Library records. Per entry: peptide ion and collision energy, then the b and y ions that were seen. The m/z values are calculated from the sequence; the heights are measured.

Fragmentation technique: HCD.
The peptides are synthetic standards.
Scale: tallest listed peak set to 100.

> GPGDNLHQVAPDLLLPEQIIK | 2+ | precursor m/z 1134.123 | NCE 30
147.113 6 y1
260.197 9 y2
327.130 4 b4
373.281 8 y3
501.340 10 y4
554.257 5 b6
601.283 1 b12++
657.826 15 b13++
691.316 28 b7
714.367 13 b14++
727.435 100 y6
770.910 6 b15++
819.374 31 b8
840.519 20 y7
857.499 13 y15++
918.443 44 b9
947.987 8 b18++
953.603 6 y8
971.062 5 y17++
989.480 54 b10
1004.529 10 b19++
1057.086 5 y19++
1066.687 10 y9
1105.613 1 y20++
1201.560 7 b12
1278.767 41 y11
1314.644 7 b13
1349.804 35 y12
1427.728 16 b14
1448.872 19 y13
1540.812 39 b15
1576.931 6 y14
1713.990 7 y15

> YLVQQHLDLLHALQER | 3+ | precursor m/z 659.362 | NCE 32
175.119 17 y1
277.155 100 b2
304.162 5 y2
376.223 11 b3
377.204 54 y6++
432.220 14 y3
433.746 7 y7++
490.288 12 y8++
499.259 6 b8++
504.282 3 b4
545.304 37 y4
547.801 8 y9++
555.801 2 b9++
604.343 15 y10++
616.341 85 y5
632.340 2 b5
672.873 61 y11++
680.872 5 b11++
716.391 3 b12++
736.902 14 y12++
753.400 71 y6
769.399 4 b6
800.931 22 y13++
850.466 75 y14++
866.484 21 y7
882.483 4 b7
907.008 10 y15++
979.568 18 y8
997.510 11 b8
1094.595 32 y9
1110.594 9 b9
1207.679 21 y10
1223.678 10 b10
1344.738 9 y11
1472.797 1 y12

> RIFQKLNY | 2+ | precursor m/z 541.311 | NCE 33
182.081 42 y1
270.192 11 b2
296.124 44 y2
337.211 7 b5++
393.753 49 b6++
409.208 4 y3
417.261 24 b3
450.774 44 b7++
537.303 7 y4
545.319 100 b4
673.414 93 b5
786.498 71 b6
812.430 2 y6
900.541 4 b7

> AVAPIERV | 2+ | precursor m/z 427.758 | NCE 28
171.113 54 b2
242.150 11 b3
274.187 3 y2
307.187 100 y5++
342.706 24 y6++
403.230 10 y3
516.314 21 y4
613.367 89 y5
684.404 63 y6